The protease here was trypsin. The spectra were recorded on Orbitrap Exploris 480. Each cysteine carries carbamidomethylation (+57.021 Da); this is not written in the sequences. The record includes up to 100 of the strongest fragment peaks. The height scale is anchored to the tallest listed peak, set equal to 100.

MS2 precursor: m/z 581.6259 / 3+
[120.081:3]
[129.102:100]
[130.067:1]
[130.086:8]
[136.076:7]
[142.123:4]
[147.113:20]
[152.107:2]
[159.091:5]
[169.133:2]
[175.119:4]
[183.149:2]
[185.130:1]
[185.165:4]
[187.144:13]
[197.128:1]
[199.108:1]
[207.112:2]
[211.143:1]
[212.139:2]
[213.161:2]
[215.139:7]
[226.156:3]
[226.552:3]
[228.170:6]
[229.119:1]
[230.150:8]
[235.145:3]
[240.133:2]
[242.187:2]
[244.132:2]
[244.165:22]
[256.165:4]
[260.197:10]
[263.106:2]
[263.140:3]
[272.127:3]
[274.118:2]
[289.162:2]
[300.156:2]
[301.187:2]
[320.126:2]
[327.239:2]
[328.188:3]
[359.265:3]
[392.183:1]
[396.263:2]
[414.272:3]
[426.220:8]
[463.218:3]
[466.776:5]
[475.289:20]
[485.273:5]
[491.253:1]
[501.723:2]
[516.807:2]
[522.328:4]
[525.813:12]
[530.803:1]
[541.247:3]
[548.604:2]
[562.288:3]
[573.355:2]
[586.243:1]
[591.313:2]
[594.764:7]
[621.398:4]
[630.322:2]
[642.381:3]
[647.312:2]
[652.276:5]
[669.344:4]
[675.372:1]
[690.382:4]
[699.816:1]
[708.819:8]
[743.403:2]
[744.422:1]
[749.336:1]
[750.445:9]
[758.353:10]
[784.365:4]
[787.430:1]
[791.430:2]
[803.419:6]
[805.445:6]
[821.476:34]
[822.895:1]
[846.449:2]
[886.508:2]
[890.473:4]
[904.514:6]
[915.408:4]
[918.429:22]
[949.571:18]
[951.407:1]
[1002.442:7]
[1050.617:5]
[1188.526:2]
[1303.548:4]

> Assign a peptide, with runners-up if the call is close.
1. VKVLDWSMDKDHNR (very strong)

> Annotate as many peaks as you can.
{"y12++": 758.353, "y11++": 708.819, "y3": 426.220, "y8": 1002.442, "y9++": 594.764, "b2": 228.170, "W immonium": 159.091, "y10++": 652.276, "y5": 669.344, "y6": 784.365, "y7": 915.408, "y1": 175.119, "y10": 1303.548, "y4": 541.247, "y9": 1188.526, "y8++": 501.723, "b3": 327.239, "y13+++": 548.604, "y2": 289.162, "b2-NH3": 211.143, "y11-H2O++": 699.816}